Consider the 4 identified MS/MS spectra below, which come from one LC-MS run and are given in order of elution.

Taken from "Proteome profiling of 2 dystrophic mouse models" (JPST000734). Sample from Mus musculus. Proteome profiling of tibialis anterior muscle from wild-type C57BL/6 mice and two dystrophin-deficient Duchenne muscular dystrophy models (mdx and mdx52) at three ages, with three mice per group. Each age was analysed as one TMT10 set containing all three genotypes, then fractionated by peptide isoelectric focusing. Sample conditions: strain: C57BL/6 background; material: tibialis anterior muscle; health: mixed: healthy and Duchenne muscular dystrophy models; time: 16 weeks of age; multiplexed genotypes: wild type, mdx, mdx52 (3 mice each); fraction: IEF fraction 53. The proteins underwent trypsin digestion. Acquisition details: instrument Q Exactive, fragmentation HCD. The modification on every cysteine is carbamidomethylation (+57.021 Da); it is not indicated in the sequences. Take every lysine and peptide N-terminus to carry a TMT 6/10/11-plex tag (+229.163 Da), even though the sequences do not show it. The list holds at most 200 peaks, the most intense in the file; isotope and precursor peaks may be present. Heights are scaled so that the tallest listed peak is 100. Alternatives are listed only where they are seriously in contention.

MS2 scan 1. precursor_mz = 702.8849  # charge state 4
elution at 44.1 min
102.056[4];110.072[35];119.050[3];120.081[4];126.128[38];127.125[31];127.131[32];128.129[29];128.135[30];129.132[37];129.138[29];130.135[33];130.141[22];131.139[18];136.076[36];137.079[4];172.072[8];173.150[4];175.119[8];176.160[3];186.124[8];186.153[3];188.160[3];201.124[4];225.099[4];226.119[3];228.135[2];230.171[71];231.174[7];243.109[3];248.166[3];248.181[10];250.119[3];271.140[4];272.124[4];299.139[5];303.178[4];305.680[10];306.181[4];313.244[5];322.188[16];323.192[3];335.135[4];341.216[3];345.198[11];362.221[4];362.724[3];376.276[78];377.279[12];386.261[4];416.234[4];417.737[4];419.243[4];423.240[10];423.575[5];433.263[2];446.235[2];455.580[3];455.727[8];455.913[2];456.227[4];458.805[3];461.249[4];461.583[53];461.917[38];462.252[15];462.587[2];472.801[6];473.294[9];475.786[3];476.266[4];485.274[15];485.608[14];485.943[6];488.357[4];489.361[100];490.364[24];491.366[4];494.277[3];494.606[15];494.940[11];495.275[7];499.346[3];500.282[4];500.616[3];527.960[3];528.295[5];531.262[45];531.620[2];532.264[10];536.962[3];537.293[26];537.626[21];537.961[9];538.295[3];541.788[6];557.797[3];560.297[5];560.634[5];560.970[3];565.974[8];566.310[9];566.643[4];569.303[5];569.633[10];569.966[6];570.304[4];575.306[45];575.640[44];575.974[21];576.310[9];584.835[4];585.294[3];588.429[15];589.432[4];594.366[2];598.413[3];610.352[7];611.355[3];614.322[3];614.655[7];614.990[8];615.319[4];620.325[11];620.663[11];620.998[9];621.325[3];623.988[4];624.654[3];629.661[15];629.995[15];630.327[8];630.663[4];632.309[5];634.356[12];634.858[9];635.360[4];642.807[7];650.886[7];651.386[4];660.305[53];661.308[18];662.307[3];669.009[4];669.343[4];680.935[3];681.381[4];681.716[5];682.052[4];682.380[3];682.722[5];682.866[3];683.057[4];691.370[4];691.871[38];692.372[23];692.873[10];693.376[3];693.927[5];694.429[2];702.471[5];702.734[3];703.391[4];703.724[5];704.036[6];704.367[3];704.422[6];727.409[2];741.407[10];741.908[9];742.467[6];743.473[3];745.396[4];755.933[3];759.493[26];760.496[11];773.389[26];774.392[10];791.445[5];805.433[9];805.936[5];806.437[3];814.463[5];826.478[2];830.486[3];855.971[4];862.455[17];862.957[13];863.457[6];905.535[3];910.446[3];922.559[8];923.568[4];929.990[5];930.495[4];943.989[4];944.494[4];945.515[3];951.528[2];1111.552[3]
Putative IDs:
- DADEIHKDVQNYYGNVLK (secure, 99%)
Modified residues: only the fixed ones | Formula: C117[13C]12H201N28[15N]3O38 | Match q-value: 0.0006 | Measured neutral mass: 2807.510 Da
Explained peaks:
m/z 376.276: y1
m/z 489.361: y2
m/z 588.429: y3
m/z 759.493: y5
m/z 922.559: y6
m/z 345.198: b1
m/z 416.234: b2
m/z 531.262: b3
m/z 660.305: b4
m/z 773.389: b5
m/z 910.446: b6
m/z 455.727: b6^2+
m/z 634.356: b7^2+
m/z 423.240: b7^3+
m/z 691.871: b8^2+
m/z 461.583: b8^3+
m/z 741.407: b9^2+
m/z 494.606: b9^3+
m/z 805.433: b10^2+
m/z 537.293: b10^3+
m/z 862.455: b11^2+
m/z 575.306: b11^3+
m/z 943.989: b12^2+
m/z 629.661: b12^3+
m/z 742.467: y5-17
m/z 905.535: y6-17
m/z 682.866: b8-18^2+
m/z 632.309: a4
m/z 745.396: a5
m/z 172.072: int GN
m/z 228.135: int VQ
m/z 243.109: int QN
m/z 271.140: int GNV
m/z 335.135: int YGN
m/z 473.294: int KD
m/z 610.352: int HKD
m/z 102.056: Imm-E
m/z 110.072: Imm-H
m/z 136.076: Imm-Y
m/z 230.171: cleaved tag
m/z 126.128: reporter
m/z 127.125: reporter
m/z 127.131: reporter
m/z 128.129: reporter
m/z 128.135: reporter
m/z 129.132: reporter
m/z 129.138: reporter
m/z 130.135: reporter
m/z 130.141: reporter
m/z 131.139: reporter
m/z 137.079: Imm-Y isotope
m/z 231.174: cleaved tag isotope
m/z 377.279: y1 isotope
m/z 423.575: b7^3+ isotope
m/z 456.227: b6^2+ isotope
m/z 461.917: b8^3+ isotope
m/z 462.252: b8^3+ 2nd isotope
m/z 462.587: b8^3+ 3rd isotope
m/z 490.364: y2 isotope
m/z 491.366: y2 2nd isotope
m/z 494.940: b9^3+ isotope
m/z 495.275: b9^3+ 2nd isotope
m/z 532.264: b3 isotope
m/z 537.626: b10^3+ isotope
m/z 537.961: b10^3+ 2nd isotope
m/z 538.295: b10^3+ 3rd isotope
m/z 575.640: b11^3+ isotope
m/z 575.974: b11^3+ 2nd isotope
m/z 576.310: b11^3+ 3rd isotope
m/z 589.432: y3 isotope
m/z 611.355: int HKD isotope
m/z 629.995: b12^3+ isotope
m/z 630.327: b12^3+ 2nd isotope
m/z 630.663: b12^3+ 3rd isotope
m/z 634.858: b7^2+ isotope
m/z 635.360: b7^2+ 2nd isotope
m/z 661.308: b4 isotope
m/z 662.307: b4 2nd isotope
m/z 692.372: b8^2+ isotope
m/z 692.873: b8^2+ 2nd isotope
m/z 693.376: b8^2+ 3rd isotope
m/z 741.908: b9^2+ isotope
m/z 743.473: y5-17 isotope
m/z 760.496: y5 isotope
m/z 774.392: b5 isotope
m/z 805.936: b10^2+ isotope
m/z 806.437: b10^2+ 2nd isotope
m/z 862.957: b11^2+ isotope
m/z 863.457: b11^2+ 2nd isotope
m/z 923.568: y6 isotope
m/z 944.494: b12^2+ isotope

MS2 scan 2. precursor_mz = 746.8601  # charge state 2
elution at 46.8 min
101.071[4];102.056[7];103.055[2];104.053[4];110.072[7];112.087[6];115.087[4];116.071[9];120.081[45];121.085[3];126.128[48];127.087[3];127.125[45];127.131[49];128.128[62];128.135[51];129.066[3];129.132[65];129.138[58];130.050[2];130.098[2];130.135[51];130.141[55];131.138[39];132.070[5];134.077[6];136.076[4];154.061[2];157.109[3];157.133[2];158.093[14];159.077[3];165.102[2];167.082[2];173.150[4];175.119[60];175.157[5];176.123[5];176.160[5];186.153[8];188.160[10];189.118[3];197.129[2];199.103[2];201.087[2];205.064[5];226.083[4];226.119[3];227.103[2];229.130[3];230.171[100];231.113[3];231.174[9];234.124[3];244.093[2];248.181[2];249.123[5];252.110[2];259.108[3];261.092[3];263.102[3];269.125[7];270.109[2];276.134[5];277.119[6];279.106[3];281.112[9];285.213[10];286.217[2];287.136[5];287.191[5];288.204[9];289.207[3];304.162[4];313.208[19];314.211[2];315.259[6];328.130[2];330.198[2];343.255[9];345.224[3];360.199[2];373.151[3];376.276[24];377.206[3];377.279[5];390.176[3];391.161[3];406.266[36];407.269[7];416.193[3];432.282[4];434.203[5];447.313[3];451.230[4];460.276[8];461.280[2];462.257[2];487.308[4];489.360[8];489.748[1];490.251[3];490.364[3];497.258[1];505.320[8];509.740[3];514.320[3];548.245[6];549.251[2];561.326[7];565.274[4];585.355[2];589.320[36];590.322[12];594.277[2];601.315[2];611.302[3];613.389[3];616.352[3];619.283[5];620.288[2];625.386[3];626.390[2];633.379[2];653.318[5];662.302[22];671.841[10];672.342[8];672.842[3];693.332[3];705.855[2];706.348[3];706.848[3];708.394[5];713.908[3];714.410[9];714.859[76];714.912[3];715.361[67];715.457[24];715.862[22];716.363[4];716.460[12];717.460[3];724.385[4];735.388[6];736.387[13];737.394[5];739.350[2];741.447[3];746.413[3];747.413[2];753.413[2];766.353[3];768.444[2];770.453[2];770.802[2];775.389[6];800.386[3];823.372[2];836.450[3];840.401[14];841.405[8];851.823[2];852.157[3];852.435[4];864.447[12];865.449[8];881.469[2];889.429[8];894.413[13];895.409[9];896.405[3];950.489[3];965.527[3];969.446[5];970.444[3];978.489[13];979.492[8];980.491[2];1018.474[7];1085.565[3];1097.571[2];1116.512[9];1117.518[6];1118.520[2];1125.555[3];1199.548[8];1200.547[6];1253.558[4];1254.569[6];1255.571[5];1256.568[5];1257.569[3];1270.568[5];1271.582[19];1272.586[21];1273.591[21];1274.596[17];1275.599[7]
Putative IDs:
- M[+15.9949]FEFQNFER (secure, 99%)
Modified residues: oxidation on M1 | Formula: C65[13C]4H98N15[15N]O19S | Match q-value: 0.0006 | Measured neutral mass: 1491.706 Da
Explained peaks:
m/z 175.119: y1
m/z 304.162: y2
m/z 451.230: y3
m/z 565.274: y4
m/z 693.332: y5
m/z 840.401: y6
m/z 969.446: y7
m/z 1116.512: y8
m/z 377.206: b1
m/z 653.318: b3
m/z 800.386: b4
m/z 157.109: y1-18
m/z 158.093: y1-17
m/z 287.136: y2-17
m/z 434.203: y3-17
m/z 548.245: y4-17
m/z 823.372: y6-17
m/z 460.276: b2-64
m/z 589.320: b3-64
m/z 736.387: b4-64
m/z 864.447: b5-64
m/z 978.489: b6-64
m/z 1125.555: b7-64
m/z 714.859: precursor-64^2+
m/z 101.071: Imm-Q
m/z 102.056: Imm-E
m/z 104.053: Imm-M
m/z 112.087: Imm-R-17
m/z 120.081: Imm-F
m/z 230.171: cleaved tag
m/z 126.128: reporter
m/z 127.125: reporter
m/z 127.131: reporter
m/z 128.128: reporter
m/z 128.135: reporter
m/z 129.132: reporter
m/z 129.138: reporter
m/z 130.135: reporter
m/z 130.141: reporter
m/z 131.138: reporter
m/z 121.085: Imm-F isotope
m/z 176.123: y1 isotope
m/z 231.174: cleaved tag isotope
m/z 461.280: b2-64 isotope
m/z 549.251: y4-17 isotope
m/z 590.322: b3-64 isotope
m/z 715.361: precursor-64^2+ isotope
m/z 715.862: precursor-64^2+ 2nd isotope
m/z 716.363: precursor-64^2+ 3rd isotope
m/z 737.394: b4-64 isotope
m/z 841.405: y6 isotope
m/z 865.449: b5-64 isotope
m/z 970.444: y7 isotope
m/z 979.492: b6-64 isotope
m/z 980.491: b6-64 2nd isotope
m/z 1117.518: y8 isotope
m/z 1118.520: y8 2nd isotope

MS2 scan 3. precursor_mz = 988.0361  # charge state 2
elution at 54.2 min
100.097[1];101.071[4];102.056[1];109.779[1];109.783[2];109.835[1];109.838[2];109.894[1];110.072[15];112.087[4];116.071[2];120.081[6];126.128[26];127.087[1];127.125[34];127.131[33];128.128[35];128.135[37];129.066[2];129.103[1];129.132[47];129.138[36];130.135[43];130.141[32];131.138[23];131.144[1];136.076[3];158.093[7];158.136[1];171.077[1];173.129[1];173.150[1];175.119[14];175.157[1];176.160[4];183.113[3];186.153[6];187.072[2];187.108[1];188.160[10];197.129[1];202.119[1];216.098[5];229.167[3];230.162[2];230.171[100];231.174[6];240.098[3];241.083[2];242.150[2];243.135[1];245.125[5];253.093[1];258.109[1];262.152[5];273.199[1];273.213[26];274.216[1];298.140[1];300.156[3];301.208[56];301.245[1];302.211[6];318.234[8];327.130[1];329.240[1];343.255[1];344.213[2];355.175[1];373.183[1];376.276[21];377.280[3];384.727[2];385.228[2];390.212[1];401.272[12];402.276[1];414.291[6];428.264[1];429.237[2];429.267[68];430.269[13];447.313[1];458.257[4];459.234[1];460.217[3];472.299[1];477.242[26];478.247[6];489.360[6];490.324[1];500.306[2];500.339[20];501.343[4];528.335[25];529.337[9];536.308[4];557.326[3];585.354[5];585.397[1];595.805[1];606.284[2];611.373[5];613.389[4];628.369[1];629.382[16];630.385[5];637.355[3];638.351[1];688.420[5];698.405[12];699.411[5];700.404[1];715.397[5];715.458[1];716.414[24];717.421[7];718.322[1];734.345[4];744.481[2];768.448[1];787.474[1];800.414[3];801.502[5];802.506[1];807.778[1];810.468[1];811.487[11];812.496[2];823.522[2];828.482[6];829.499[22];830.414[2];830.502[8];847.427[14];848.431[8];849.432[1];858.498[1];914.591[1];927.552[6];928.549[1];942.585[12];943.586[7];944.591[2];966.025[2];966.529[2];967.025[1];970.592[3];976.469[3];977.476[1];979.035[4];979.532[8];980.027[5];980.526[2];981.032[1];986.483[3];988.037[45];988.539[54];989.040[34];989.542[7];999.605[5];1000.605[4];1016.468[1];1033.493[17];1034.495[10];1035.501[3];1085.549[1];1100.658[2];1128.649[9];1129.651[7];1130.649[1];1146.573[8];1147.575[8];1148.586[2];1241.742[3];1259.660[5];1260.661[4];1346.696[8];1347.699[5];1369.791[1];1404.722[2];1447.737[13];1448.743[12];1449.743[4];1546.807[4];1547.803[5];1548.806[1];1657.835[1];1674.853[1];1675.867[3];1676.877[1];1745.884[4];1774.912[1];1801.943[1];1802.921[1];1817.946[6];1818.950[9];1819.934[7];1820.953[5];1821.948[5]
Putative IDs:
- AQVTSLLGELQESQSR (secure, 99%)
Modified residues: only the fixed ones | Formula: C80[13C]4H144N23[15N]O30 | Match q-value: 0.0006 | Measured neutral mass: 1974.058 Da
Explained peaks:
m/z 175.119: y1
m/z 262.152: y2
m/z 390.212: y3
m/z 477.242: y4
m/z 606.284: y5
m/z 734.345: y6
m/z 847.427: y7
m/z 976.469: y8
m/z 1033.493: y9
m/z 1146.573: y10
m/z 1259.660: y11
m/z 1346.696: y12
m/z 1447.737: y13
m/z 1546.807: y14
m/z 1674.853: y15
m/z 301.208: b1
m/z 429.267: b2
m/z 528.335: b3
m/z 629.382: b4
m/z 716.414: b5
m/z 829.499: b6
m/z 942.585: b7
m/z 999.605: b8
m/z 1128.649: b9
m/z 1241.742: b10
m/z 1369.791: b11
m/z 158.093: y1-17
m/z 245.125: y2-17
m/z 373.183: y3-17
m/z 459.234: y4-18
m/z 460.217: y4-17
m/z 1016.468: y9-17
m/z 1657.835: y15-17
m/z 611.373: b4-18
m/z 698.405: b5-18
m/z 811.487: b6-18
m/z 273.213: a1
m/z 401.272: a2
m/z 500.339: a3
m/z 688.420: a5
m/z 801.502: a6
m/z 914.591: a7
m/z 1100.658: a9
m/z 979.035: precursor-18^2+
m/z 979.532: precursor-17^2+
m/z 988.037: precursor^2+
m/z 187.072: int GE
m/z 216.098: int SQ
m/z 240.098: int QE-18
m/z 242.150: int LQ
m/z 243.135: int EL
m/z 258.109: int QE
m/z 300.156: int LGE
m/z 101.071: Imm-Q
m/z 102.056: Imm-E
m/z 112.087: Imm-R-17
m/z 230.171: cleaved tag
m/z 126.128: reporter
m/z 127.125: reporter
m/z 127.131: reporter
m/z 128.128: reporter
m/z 128.135: reporter
m/z 129.132: reporter
m/z 129.138: reporter
m/z 130.135: reporter
m/z 130.141: reporter
m/z 131.138: reporter
m/z 131.144: reporter
m/z 231.174: cleaved tag isotope
m/z 274.216: a1 isotope
m/z 302.211: b1 isotope
m/z 402.276: a2 isotope
m/z 430.269: b2 isotope
m/z 478.247: y4 isotope
m/z 501.343: a3 isotope
m/z 529.337: b3 isotope
m/z 630.385: b4 isotope
m/z 699.411: b5-18 isotope
m/z 717.421: b5 isotope
m/z 802.506: a6 isotope
m/z 812.496: b6-18 isotope
m/z 830.502: b6 isotope
m/z 848.431: y7 isotope
m/z 849.432: y7 2nd isotope
m/z 943.586: b7 isotope
m/z 944.591: b7 2nd isotope
m/z 977.476: y8 isotope
m/z 980.027: precursor-17^2+ isotope
m/z 980.526: precursor-17^2+ 2nd isotope
m/z 981.032: precursor-17^2+ 3rd isotope
m/z 988.539: precursor^2+ isotope
m/z 989.040: precursor^2+ 2nd isotope
m/z 989.542: precursor^2+ 3rd isotope
m/z 1000.605: b8 isotope
m/z 1034.495: y9 isotope
m/z 1035.501: y9 2nd isotope
m/z 1129.651: b9 isotope
m/z 1130.649: b9 2nd isotope
m/z 1147.575: y10 isotope
m/z 1148.586: y10 2nd isotope
m/z 1260.661: y11 isotope
m/z 1347.699: y12 isotope
m/z 1448.743: y13 isotope
m/z 1449.743: y13 2nd isotope
m/z 1547.803: y14 isotope
m/z 1548.806: y14 2nd isotope

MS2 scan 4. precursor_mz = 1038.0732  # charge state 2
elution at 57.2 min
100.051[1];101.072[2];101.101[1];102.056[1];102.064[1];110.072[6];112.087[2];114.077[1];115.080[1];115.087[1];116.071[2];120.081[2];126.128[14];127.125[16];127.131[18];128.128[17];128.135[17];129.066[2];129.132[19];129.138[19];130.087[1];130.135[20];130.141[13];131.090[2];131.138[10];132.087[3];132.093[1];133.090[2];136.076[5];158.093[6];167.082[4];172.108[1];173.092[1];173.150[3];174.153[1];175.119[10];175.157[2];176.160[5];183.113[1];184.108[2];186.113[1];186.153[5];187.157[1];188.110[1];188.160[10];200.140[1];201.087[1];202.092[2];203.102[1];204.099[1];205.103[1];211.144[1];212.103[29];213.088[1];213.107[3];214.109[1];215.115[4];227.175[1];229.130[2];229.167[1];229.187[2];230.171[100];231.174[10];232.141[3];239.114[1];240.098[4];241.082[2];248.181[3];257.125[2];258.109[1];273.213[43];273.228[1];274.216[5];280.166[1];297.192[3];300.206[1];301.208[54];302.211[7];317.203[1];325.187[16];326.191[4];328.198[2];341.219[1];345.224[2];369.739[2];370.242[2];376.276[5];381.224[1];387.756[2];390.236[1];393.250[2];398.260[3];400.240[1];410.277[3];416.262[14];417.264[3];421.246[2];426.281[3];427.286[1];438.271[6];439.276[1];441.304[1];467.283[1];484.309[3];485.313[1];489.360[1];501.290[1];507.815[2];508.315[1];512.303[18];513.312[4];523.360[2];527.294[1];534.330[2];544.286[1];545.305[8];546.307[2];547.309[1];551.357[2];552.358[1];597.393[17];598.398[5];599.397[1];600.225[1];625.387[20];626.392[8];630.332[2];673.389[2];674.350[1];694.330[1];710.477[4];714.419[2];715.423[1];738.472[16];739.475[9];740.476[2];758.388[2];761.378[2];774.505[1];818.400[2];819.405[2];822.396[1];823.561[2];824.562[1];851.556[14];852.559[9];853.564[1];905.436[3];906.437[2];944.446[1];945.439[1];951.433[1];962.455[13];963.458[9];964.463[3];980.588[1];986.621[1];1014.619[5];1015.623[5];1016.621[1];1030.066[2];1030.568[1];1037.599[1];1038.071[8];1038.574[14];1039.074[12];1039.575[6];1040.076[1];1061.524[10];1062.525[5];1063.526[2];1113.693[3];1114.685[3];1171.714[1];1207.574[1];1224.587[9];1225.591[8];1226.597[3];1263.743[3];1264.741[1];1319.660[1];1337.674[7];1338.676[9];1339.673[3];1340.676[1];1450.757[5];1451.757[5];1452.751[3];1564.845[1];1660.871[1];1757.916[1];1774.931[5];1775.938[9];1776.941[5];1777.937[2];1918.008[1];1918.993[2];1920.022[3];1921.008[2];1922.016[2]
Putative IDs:
- APNILLYVGSGSEEALGR (secure, 99%)
Modified residues: only the fixed ones | Formula: C89[13C]4H152N23[15N]O29 | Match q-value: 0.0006 | Measured neutral mass: 2074.132 Da
Explained peaks:
m/z 175.119: y1
m/z 232.141: y2
m/z 345.224: y3
m/z 416.262: y4
m/z 545.305: y5
m/z 674.350: y6
m/z 761.378: y7
m/z 818.400: y8
m/z 905.436: y9
m/z 962.455: y10
m/z 1061.524: y11
m/z 1224.587: y12
m/z 1337.674: y13
m/z 1450.757: y14
m/z 1774.931: y17
m/z 301.208: b1
m/z 398.260: b2
m/z 512.303: b3
m/z 625.387: b4
m/z 738.472: b5
m/z 851.556: b6
m/z 1014.619: b7
m/z 1113.693: b8
m/z 158.093: y1-17
m/z 215.115: y2-17
m/z 328.198: y3-17
m/z 527.294: y5-18
m/z 944.446: y10-18
m/z 1319.660: y13-18
m/z 1757.916: y17-17
m/z 273.213: a1
m/z 484.309: a3
m/z 597.393: a4
m/z 710.477: a5
m/z 823.561: a6
m/z 986.621: a7
m/z 1038.071: precursor^2+
m/z 173.092: int EA-28
m/z 184.108: int PN-28
m/z 201.087: int EA
m/z 212.103: int PN
m/z 227.175: int IL
m/z 325.187: int PNI
m/z 341.219: int NIL
m/z 390.236: int LLY
m/z 438.271: int PNIL
m/z 551.357: int PNILL
m/z 714.419: int PNILLY
m/z 102.056: Imm-E
m/z 112.087: Imm-R-17
m/z 136.076: Imm-Y
m/z 230.171: cleaved tag
m/z 126.128: reporter
m/z 127.125: reporter
m/z 127.131: reporter
m/z 128.128: reporter
m/z 128.135: reporter
m/z 129.132: reporter
m/z 129.138: reporter
m/z 130.135: reporter
m/z 130.141: reporter
m/z 131.138: reporter
m/z 213.107: int PN isotope
m/z 214.109: int PN 2nd isotope
m/z 231.174: cleaved tag isotope
m/z 274.216: a1 isotope
m/z 302.211: b1 isotope
m/z 326.191: int PNI isotope
m/z 417.264: y4 isotope
m/z 439.276: int PNIL isotope
m/z 485.313: a3 isotope
m/z 546.307: y5 isotope
m/z 547.309: y5 2nd isotope
m/z 552.358: int PNILL isotope
m/z 598.398: a4 isotope
m/z 599.397: a4 2nd isotope
m/z 626.392: b4 isotope
m/z 715.423: int PNILLY isotope
m/z 739.475: b5 isotope
m/z 740.476: b5 2nd isotope
m/z 819.405: y8 isotope
m/z 824.562: a6 isotope
m/z 852.559: b6 isotope
m/z 853.564: b6 2nd isotope
m/z 906.437: y9 isotope
m/z 963.458: y10 isotope
m/z 964.463: y10 2nd isotope
m/z 1015.623: b7 isotope
m/z 1016.621: b7 2nd isotope
m/z 1038.574: precursor^2+ isotope
m/z 1039.074: precursor^2+ 2nd isotope
m/z 1039.575: precursor^2+ 3rd isotope
m/z 1062.525: y11 isotope
m/z 1063.526: y11 2nd isotope
m/z 1225.591: y12 isotope
m/z 1226.597: y12 2nd isotope
m/z 1338.676: y13 isotope
m/z 1339.673: y13 2nd isotope
m/z 1340.676: y13 3rd isotope
m/z 1451.757: y14 isotope
m/z 1452.751: y14 2nd isotope
m/z 1775.938: y17 isotope
m/z 1776.941: y17 2nd isotope
m/z 1777.937: y17 3rd isotope